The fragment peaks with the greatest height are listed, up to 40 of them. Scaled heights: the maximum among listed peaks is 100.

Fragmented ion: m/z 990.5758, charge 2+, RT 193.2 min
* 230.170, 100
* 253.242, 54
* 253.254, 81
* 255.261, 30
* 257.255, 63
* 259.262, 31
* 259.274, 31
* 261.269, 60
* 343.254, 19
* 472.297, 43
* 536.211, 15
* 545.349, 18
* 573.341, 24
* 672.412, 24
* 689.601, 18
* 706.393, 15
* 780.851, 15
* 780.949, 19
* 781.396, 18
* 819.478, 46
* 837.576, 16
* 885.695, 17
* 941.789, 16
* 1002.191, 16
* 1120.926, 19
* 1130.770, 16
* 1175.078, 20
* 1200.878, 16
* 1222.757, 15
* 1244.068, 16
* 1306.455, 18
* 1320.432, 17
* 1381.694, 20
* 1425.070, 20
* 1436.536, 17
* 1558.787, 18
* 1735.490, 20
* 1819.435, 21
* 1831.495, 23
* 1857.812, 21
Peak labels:
706.393: y4
343.254: b1
472.297: b2
573.341: b3
672.412: b4
819.478: b5
545.349: a3
230.170: intact tag
Peptide candidates:
#1 [+229.1629]-IETVFQTLLENSK[+229.1629] | 99%
Molecular formula: C84[13C]8H152N18[15N]2O27
Mass error: +1.3 ppm
Backbone bonds with an ion: 6 of 12
Order taken from the database: Q6-L9, E10-K13

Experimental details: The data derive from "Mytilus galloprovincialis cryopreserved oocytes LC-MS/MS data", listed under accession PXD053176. organism=Mytilus galloprovincialis. Sample details: material: oocytes; multiplexed conditions: seawater control, DMSO 1.5 M, ethylene glycol 1.5 M, each cryoprotectant with flash freezing or monitored slow freezing; fraction: 7. Proteolysis was carried out with trypsin. MS instrument: LTQ Orbitrap Elite.